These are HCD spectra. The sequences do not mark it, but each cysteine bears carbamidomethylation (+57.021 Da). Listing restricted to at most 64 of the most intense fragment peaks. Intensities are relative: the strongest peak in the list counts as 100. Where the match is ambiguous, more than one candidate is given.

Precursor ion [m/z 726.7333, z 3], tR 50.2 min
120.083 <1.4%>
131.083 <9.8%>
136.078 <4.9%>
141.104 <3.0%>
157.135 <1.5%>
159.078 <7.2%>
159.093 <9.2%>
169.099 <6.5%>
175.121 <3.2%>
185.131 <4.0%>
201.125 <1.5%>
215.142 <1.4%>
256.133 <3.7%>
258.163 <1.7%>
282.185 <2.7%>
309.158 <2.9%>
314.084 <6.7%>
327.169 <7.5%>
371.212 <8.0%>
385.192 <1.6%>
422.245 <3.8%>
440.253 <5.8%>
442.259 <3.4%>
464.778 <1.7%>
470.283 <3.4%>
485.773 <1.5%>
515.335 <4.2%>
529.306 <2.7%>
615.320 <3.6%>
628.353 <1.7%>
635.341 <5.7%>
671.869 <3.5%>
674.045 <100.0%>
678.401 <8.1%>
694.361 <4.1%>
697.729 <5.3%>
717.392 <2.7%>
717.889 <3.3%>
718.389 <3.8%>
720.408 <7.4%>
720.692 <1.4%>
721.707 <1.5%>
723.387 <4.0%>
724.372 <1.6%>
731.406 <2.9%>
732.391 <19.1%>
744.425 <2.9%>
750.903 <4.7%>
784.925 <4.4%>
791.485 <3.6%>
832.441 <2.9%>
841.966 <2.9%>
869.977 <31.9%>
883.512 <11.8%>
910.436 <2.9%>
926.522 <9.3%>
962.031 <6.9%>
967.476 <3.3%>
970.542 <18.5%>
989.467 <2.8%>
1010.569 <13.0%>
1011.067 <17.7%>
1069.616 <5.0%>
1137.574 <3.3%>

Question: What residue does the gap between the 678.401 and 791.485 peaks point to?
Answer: gap=113.084; residue=leucine or isoleucine (L/I); residue mass=113.084

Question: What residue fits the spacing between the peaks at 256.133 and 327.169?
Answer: The residue mass of alanine (A) is 71.037, which matches the gap of 71.036.

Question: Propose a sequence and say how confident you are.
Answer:
1. SAPALGLERPEEHLYALVGR (confidence 0.99)

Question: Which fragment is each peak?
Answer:
* 131.08 = a2
* 136.08 = Y immonium
* 159.08 = b2
* 175.12 = y1
* 256.13 = b3
* 282.19 = internal-PAL
* 309.16 = b4-H2O
* 327.17 = b4
* 422.25 = b5-H2O
* 440.25 = b5
* 464.78 = y8++
* 515.34 = y5
* 529.31 = y9++
* 674.05 = y18+++
* 678.40 = y6
* 694.36 = b13++
* 697.73 = y19+++
* 720.41 = y12++
* 750.90 = b14++
* 784.93 = y13++
* 791.49 = y7
* 832.44 = b15++
* 869.98 = y15++
* 926.52 = y16++
* 962.03 = y17++
* 1010.57 = y18++
* 1011.07 = y18++ isotope